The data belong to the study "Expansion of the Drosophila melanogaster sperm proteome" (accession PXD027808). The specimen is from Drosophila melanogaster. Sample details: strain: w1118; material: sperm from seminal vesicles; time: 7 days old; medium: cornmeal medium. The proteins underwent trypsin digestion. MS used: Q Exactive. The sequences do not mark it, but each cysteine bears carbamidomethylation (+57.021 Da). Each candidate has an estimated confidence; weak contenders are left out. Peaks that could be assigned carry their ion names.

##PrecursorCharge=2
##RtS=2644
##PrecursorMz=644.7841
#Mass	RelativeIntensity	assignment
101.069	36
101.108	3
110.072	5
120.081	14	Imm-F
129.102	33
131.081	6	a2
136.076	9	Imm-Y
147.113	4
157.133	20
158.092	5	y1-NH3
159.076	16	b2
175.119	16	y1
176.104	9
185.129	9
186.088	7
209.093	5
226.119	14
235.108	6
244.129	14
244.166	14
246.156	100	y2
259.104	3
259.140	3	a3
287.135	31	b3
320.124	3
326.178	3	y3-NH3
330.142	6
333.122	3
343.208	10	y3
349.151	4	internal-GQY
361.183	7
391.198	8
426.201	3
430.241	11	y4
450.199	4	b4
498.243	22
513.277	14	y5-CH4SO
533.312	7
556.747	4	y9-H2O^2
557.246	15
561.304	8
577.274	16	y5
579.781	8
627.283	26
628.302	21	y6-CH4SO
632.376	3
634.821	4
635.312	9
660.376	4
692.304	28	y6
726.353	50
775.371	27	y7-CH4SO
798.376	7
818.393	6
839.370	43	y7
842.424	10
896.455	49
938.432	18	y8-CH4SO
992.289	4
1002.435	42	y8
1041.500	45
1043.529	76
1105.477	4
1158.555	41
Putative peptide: TGQYFDM(ox)SPAR
Match confidence: very strong
Molecular formula: C55H81N15O19S
Explained intensity: 42%
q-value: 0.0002
Measured neutral mass: 1287.554 Da
Order taken from the database: T1-G2
Probably mixed in: KDFGLVEHDAR (2+), giving b2 = 244.129; y3 = 361.183; b3 = 391.198; y4 = 498.243; b5 = 561.304; y5 = 627.283; b6 = 660.376; y6 = 726.353; y8 = 896.455; b9 = 1041.500; y9 = 1043.529; y10 = 1158.555